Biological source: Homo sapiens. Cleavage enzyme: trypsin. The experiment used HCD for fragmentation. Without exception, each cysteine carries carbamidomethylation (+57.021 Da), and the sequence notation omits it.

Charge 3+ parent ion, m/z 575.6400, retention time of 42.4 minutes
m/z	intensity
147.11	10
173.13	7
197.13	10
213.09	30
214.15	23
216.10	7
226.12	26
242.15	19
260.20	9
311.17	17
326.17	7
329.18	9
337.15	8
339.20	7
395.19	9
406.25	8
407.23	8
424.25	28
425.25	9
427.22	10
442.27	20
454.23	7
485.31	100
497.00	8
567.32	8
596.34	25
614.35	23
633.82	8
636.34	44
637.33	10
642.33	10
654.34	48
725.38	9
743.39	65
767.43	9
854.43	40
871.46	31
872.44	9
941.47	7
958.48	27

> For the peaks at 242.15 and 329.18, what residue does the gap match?
Taking the difference yields 87.03, in agreement with serine (S), residue mass 87.03.

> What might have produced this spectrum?
QISLPDLSQEEPQLK
Confidence: very strong

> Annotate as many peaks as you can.
147.11 y1, 213.09 int(PD), 214.15 a2, 216.10 int(SQ), 226.12 int(PQ), 242.15 b2, 260.20 y2, 311.17 b3-H2O, 326.17 int(LPD), 329.18 b3, 339.20 int(PQL), 424.25 b4-H2O, 427.22 y7-H2O++, 442.27 b4, 485.31 y4, 596.34 y5-H2O, 614.35 y5, 636.34 b6-H2O, 642.33 y11++, 654.34 b6, 725.38 y6-H2O, 743.39 y6, 767.43 b7, 854.43 y7-NH3, 871.46 y7, 958.48 y8

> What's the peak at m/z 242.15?
The signal at m/z 242.15 is annotated b2: the first 2 residues (QI), charge 1+.

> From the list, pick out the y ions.
y1, y2, y4, y5, y6, y7, y8 and y11.

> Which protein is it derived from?
Mitochondrial fission regulator 1 (MTFR1, Q15390), residues 117 to 131.